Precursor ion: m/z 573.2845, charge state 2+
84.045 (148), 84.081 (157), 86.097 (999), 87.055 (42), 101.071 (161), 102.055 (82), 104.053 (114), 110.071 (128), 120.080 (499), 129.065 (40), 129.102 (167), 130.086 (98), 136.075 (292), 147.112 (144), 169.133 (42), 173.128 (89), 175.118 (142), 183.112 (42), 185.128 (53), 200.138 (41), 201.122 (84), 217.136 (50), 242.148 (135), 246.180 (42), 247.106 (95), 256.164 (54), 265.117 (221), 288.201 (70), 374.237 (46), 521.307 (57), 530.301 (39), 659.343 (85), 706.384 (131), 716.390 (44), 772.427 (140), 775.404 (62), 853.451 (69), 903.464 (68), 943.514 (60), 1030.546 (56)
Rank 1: EYFGQFGAVK
Match confidence: 0.99
Mods: none; Precursor error: -0.8 ppm; Explained intensity: 45%; From protein: SRA stem-loop interacting RNA binding protein (SLIRP, A0A671VHK0); Residues: 27-36; Precursor neutral mass: 1144.554 Da; Stretches of unproven order: E1-Y2, G4-Q5, G7-A8
Fragment assignments:
84.045 → immonium E-18
84.081 → immonium K-17
101.071 → immonium Q
102.055 → a1
120.080 → immonium F
129.102 → y1-18
130.086 → y1-17
136.075 → immonium Y
147.112 → y1
246.180 → y2
265.117 → a2
374.237 → y4
521.307 → y5
706.384 → y7
853.451 → y8

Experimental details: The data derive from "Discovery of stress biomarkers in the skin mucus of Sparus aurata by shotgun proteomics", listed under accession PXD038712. Sample organism: Sparus aurata. Proteins were proteolysed with trypsin. Instrument for these spectra: Q Exactive.